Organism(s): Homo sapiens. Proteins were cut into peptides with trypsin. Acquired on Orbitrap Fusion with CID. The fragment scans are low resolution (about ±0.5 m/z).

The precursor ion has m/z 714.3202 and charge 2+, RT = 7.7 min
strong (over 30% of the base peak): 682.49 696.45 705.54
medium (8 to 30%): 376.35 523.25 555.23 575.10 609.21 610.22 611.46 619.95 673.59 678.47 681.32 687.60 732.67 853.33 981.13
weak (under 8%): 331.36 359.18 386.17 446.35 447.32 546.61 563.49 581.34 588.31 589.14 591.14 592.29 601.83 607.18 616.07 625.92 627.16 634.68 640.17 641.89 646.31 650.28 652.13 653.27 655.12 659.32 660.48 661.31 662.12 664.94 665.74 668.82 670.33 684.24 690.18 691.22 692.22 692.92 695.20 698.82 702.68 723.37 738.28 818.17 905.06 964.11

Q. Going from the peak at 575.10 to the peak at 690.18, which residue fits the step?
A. Here the gap is 115.08, a match for aspartate (D) with its residue mass of 115.03.

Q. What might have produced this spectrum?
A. (+42.01)-M(+15.99)EQQDQSM(+15.99)K(+229.16), probability 99%

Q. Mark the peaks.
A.
376.35 y(1)
523.25 y(2)
610.22 y(3)
738.28 y(4)
853.33 y(5)
555.23 y(7)++
619.95 y(8)++
575.10 b(4)
690.18 b(5)
818.17 b(6)
359.18 y(1)-NH3
662.12 a(5)
705.54 parent-H2O++

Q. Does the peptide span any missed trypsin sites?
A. Missed sites: 0.